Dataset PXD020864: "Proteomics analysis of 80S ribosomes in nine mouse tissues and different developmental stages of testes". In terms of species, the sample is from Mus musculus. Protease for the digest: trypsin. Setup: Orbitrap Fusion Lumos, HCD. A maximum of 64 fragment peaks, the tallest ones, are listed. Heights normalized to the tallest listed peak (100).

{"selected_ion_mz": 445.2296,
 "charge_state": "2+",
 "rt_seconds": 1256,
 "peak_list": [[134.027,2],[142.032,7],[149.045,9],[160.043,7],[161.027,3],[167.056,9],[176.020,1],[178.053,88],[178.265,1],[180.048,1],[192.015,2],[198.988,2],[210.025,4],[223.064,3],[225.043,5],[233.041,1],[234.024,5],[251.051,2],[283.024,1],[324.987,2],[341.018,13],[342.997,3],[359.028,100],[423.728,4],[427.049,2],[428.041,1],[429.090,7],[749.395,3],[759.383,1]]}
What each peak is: 749.395 y6
ID: [+43.0058]-PSDRPFK - toss-up, 40%; alternatively another sequence or form - toss-up, 60%